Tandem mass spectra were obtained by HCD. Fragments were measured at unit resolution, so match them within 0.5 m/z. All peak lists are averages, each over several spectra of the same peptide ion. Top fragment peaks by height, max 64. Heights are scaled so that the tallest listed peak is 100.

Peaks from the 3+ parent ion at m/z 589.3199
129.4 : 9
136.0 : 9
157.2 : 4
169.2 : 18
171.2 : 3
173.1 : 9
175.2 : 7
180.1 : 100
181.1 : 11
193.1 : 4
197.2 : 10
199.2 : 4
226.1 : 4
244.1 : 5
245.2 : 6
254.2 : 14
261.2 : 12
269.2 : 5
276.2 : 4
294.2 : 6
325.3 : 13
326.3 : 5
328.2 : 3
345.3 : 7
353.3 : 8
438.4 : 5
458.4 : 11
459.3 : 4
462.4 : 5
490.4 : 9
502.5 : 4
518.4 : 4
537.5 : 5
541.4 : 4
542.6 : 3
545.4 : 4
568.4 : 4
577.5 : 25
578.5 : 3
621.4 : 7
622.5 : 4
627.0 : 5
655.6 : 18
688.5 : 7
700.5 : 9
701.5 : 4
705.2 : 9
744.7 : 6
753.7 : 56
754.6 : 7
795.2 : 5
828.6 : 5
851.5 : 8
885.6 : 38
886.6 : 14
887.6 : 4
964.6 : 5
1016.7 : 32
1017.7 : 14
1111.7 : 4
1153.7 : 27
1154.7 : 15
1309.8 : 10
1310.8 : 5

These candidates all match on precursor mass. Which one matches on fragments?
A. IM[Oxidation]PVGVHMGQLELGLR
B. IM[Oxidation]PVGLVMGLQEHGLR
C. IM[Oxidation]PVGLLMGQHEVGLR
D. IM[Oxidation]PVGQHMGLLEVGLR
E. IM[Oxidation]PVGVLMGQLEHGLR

Candidate A. Matched b and y ions stand at 17 for A, 9 for B, 9 for C, 9 for D and 11 for E.

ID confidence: very strong
Annotated peaks:
m/z 157.2: y1-H2O
m/z 173.1: y3^2
m/z 175.2: y1
m/z 261.2: b2
m/z 294.2: y5^2
m/z 328.2: y3-NH3
m/z 345.3: y3
m/z 458.4: y4
m/z 459.3: y4+i
m/z 568.4: y10-H2O^2
m/z 577.5: y10^2
m/z 627.0: y11^2
m/z 655.6: y12^2
m/z 700.5: y6
m/z 701.5: y6+i
m/z 705.2: y13^2
m/z 753.7: y14^2
m/z 828.6: y7
m/z 885.6: y8
m/z 886.6: y8+i
m/z 1016.7: y9
m/z 1017.7: y9+i
m/z 1153.7: y10
m/z 1154.7: y10+i
m/z 1309.8: y12
m/z 1310.8: y12+i